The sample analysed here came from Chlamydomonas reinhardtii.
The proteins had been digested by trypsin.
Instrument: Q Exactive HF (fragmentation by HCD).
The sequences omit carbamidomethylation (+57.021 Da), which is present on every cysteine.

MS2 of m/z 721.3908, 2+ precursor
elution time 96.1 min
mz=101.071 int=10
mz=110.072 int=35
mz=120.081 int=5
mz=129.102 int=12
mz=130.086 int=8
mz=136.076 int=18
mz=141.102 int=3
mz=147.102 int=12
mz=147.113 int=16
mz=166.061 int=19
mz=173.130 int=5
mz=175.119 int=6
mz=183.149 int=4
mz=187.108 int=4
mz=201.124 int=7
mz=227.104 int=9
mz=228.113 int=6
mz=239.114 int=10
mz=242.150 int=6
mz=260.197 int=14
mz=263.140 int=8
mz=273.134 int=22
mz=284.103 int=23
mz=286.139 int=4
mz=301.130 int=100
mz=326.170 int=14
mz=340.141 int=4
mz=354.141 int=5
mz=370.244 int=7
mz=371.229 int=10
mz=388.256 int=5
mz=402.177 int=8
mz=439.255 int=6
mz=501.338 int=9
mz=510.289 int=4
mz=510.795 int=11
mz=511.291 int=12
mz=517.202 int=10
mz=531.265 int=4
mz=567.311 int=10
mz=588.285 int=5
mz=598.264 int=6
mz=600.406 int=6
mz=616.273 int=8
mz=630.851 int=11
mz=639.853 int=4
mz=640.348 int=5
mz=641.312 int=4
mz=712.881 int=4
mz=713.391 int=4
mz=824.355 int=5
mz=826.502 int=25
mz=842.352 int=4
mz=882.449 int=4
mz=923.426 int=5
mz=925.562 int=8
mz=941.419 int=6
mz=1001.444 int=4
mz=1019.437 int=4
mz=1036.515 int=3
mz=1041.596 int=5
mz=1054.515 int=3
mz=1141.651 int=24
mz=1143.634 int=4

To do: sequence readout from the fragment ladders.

Precursor record: m/z 721.3908 | charge 2+ | neutral mass 1440.767 Da.

Starting from water plus a proton (19.018), the y series reads from the C-terminus:
y1 147.113: +128.095 = K
y2 260.197: +113.084 = L/I
y3 388.256: +128.059 = Q
y4 501.338: +113.082 = L/I
y5 600.406: +99.068 = V
y7 826.502: +226.096 = a mass that would fit E + P
y8 925.562: +99.060 = V
y10 1141.651: +216.089 = a mass that would fit D + T, or E + S
From: last y ion; to: whole peptide (MH+); difference: 300.12 = a mass that would fit H + Y, or N + W

b ladder, starting at 1.007 for a proton, read from the N-terminus:
b2 301.130: +300.123 = a mass that would fit H + Y, or N + W
b3 402.177: +101.047 = T
b4 517.202: +115.025 = D
b5 616.273: +99.071 = V
b7 842.352: +226.079 = a mass that would fit E + P
b8 941.419: +99.067 = V
b9 1054.515: +113.096 = L/I
Subtract the last b ion from the whole peptide (MH+, less water): 369.25 = residues not identified by this step

The steps fix [300.123 Da]TDV[226.079 Da]VLQLK, where a mass stands for residues that they leave open. Each L may be isoleucine.

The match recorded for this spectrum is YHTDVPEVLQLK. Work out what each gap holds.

300.123 = YH (calculated 300.122)
226.079 = PE (calculated 226.095)
The whole peptide comes to 1440.761 Da, against 1440.767 measured.

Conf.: confident
Assignments:
  101.071 immonium Q
  110.072 immonium H
  129.102 y1-H2O
  130.086 y1-NH3
  136.076 immonium Y
  147.113 y1
  227.104 internal PE
  239.114 internal HT
  242.150 internal LQ
  260.197 y2
  273.134 a2
  301.130 b2
  326.170 internal VPE
  354.141 internal HTD
  370.244 y3-H2O
  371.229 y3-NH3
  388.256 y3
  402.177 b3
  439.255 internal PEVL
  501.338 y4
  517.202 b4
  567.311 internal PEVLQ
  598.264 b5-H2O
  600.406 y5
  616.273 b5
  630.851 y11-H2O^2
  639.853 y11^2
  712.881 precursor-NH3^2
  824.355 b7-H2O
  826.502 y7
  842.352 b7
  923.426 b8-H2O
  925.562 y8
  941.419 b8
  1036.515 b9-H2O
  1054.515 b9
  1141.651 y10